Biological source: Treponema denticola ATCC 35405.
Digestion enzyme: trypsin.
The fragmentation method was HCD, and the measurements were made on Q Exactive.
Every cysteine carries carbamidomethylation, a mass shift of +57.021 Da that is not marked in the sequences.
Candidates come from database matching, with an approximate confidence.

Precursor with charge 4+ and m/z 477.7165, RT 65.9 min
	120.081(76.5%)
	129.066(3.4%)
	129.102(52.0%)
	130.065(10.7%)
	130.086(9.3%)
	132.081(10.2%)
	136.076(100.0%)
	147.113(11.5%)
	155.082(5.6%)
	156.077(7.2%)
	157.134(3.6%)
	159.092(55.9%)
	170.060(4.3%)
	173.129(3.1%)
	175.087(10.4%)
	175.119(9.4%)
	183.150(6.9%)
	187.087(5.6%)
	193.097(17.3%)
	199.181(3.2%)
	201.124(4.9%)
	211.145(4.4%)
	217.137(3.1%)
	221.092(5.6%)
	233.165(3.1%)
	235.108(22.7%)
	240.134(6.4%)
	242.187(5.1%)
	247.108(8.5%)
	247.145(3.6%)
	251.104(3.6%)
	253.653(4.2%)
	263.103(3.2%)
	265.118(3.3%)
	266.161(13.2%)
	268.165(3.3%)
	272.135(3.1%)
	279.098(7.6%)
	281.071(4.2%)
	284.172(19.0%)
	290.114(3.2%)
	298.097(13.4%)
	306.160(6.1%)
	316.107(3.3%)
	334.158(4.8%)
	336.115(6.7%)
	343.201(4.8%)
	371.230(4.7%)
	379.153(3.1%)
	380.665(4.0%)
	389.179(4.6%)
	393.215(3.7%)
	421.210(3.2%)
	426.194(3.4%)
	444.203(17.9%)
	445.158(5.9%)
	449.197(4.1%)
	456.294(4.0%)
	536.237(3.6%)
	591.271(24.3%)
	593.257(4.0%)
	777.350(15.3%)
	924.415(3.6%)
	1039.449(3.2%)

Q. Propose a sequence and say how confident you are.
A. LKEYDGYDFWFCHK, secure

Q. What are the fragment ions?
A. 147.113 [y_1] | 284.172 [y_2] | 444.203 [y_3] | 591.271 [y_4] | 777.350 [y_5] | 389.179 [y_5++] | 924.415 [y_6] | 1039.449 [y_7] | 242.187 [b_2] | 371.230 [b_3] | 129.102 [y_1-H2O] | 130.086 [y_1-NH3] | 266.161 [y_2-H2O] | 426.194 [y_3-H2O] | 380.665 [y_5-NH3++] | 193.097 [GY-CO internal] | 221.092 [GY internal] | 235.108 [DF-CO internal] | 251.104 [YD-CO internal] | 263.103 [DF internal] | 279.098 [YD internal] | 298.097 [CH internal] | 306.160 [FW-CO internal] | 334.158 [FW internal] | 421.210 [KEY internal] | 536.237 [KEYD internal] | 120.081 [imm(F)] | 136.076 [imm(Y)] | 159.092 [imm(W)]

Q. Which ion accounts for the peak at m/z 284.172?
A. m/z: 284.172 | Ion: y_2 | Description: the last 2 residues (HK), charge 1+

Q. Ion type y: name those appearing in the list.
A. y1, y2, y3, y4, y5, y6 and y7.

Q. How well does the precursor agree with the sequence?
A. The m/z calculates to 477.7160, so the error is +1.1 ppm.

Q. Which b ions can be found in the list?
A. b2 and b3.